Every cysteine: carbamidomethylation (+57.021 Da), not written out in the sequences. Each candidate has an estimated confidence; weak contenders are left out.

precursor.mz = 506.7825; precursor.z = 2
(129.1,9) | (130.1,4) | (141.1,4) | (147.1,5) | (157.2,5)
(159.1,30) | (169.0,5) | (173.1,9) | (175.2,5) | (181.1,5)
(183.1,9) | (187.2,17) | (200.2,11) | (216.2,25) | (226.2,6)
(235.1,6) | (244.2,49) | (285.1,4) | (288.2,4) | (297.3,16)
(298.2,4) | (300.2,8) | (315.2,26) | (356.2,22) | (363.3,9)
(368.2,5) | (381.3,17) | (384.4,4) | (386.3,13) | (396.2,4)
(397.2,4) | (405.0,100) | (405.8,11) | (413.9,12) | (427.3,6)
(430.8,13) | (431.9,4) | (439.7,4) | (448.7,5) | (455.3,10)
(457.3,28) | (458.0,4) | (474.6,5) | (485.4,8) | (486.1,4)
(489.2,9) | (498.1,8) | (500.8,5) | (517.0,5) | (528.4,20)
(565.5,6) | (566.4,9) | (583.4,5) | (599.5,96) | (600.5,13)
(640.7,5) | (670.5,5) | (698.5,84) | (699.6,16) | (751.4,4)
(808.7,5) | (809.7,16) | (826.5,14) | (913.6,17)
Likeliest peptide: VSQVAFHPK 99%
Mods: none; Chemical formula: C47H73N13O12; Calculated monoisotopic mass: 1011.5502 Da; Error: +0.3 ppm; Explained intensity: 58%; Measured neutral mass: 1011.550 Da; Residues whose order the peaks leave open: none
Explained peaks: y5 at 599.5, y6 at 698.5, y2 at 244.2, a2 at 159.1, y8++ or a5 at 457.3, b3 at 315.2, y4 at 528.4, y8 at 913.6, y3 at 381.3, b2 at 187.2, b3-H2O at 297.3, y6 M+1 at 699.6, y7 at 826.5, y5 M+1 at 600.5, a4 at 386.3, y7++ at 413.9, y3-H2O at 363.3, y1-H2O at 129.1, y5++ at 300.2, b5 at 485.4, y2-H2O at 226.2, y1 at 147.1, b4-H2O at 396.2, b7-H2O at 751.4

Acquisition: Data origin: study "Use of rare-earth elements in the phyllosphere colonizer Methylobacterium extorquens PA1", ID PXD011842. The origin of the sample is Methylorubrum extorquens PA1. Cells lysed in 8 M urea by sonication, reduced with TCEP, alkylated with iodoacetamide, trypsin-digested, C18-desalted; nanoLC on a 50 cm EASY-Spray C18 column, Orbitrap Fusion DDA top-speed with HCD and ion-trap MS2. Sample details: strain: PA1; material: bacterial cells. Proteins were digested with trypsin. Data were collected with HCD fragmentation on Orbitrap Fusion. MS2 resolution: low (0.5 m/z tolerance).